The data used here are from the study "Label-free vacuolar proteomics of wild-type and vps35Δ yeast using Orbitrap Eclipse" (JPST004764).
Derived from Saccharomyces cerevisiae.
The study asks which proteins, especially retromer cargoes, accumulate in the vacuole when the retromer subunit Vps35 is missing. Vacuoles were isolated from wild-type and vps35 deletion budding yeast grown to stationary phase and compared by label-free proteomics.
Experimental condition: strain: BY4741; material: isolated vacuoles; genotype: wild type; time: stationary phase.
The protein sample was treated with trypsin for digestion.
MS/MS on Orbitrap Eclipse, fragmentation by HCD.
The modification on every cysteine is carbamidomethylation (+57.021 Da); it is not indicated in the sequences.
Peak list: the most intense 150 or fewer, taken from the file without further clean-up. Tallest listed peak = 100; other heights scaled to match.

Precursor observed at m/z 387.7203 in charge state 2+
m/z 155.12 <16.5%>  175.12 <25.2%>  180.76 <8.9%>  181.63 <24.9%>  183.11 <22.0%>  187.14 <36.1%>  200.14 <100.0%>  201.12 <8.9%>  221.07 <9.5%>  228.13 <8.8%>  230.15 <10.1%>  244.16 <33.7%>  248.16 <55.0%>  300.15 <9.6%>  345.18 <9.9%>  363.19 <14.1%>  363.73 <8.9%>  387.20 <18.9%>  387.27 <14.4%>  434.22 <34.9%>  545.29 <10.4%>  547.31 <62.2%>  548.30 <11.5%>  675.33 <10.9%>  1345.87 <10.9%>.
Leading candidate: NIIADTK 99%
Precursor mass error: -2.9 ppm
Backbone bonds with an ion: 4 of 6
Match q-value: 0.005
Source protein: Aminopeptidase Y (APE3, P37302)
Peak annotations:
200.14,a2
228.13,b2
230.15,y2-H2O
248.16,y2
300.15,internal IAD
345.18,y3-H2O
363.19,y3
434.22,y4
547.31,y5
548.30,y5 isotope